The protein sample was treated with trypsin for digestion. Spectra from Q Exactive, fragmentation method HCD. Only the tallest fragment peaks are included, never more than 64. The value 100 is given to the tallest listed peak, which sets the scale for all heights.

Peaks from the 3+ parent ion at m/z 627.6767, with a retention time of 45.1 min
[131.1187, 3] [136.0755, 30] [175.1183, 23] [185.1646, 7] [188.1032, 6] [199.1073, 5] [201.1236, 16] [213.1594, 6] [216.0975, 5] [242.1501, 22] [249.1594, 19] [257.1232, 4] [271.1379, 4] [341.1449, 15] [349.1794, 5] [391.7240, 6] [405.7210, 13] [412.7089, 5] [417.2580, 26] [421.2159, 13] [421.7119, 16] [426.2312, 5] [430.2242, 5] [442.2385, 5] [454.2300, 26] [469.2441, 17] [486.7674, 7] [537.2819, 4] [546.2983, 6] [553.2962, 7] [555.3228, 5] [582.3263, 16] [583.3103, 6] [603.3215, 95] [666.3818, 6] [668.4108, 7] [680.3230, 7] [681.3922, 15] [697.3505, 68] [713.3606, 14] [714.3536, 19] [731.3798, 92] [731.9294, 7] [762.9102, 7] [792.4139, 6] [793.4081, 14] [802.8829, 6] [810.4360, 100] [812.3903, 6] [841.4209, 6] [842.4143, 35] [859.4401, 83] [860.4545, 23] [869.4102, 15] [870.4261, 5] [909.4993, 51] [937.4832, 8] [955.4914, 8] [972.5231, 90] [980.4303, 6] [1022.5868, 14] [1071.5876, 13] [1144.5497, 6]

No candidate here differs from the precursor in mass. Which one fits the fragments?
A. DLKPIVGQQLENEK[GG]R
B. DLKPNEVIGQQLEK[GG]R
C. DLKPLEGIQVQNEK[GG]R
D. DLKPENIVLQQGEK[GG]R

Choice D, DLKPENIVLQQGEK[GG]R. The counts of b and y ions that match are 4 for A, 9 for B, 4 for C and 18 for D.

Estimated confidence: 99%
Peak identities: y1 = 175.1183 | y2 = 417.2580 | y3 = 546.2983 | y4 = 603.3215 | y5 = 731.3798 | y6 = 859.4401 | y6(2+) = 430.2242 | y7 = 972.5231 | y7(2+) = 486.7674 | y8 = 1071.5876 | y12(2+) = 762.9102 | b5 = 583.3103 | b6 = 697.3505 | b6(2+) = 349.1794 | b7 = 810.4360 | b7(2+) = 405.7210 | b8 = 909.4993 | b9 = 1022.5868 | y5-H2O = 713.3606 | y5-NH3 = 714.3536 | y6-H2O = 841.4209 | y6-NH3 = 842.4143 | y6-H2O(2+) = 421.2159 | y6-NH3(2+) = 421.7119 | y7-NH3 = 955.4914 | b6-NH3 = 680.3230 | b7-NH3 = 793.4081 | a2 = 201.1236 | int IV-CO = 185.1646 | int IV = 213.1594 | int LQ = 242.1501 | int QQ = 257.1232 | int PEN = 341.1449 | int PENI = 454.2300 | int KPEN = 469.2441 | int PENIV = 553.2962 | int PENIVL = 666.3818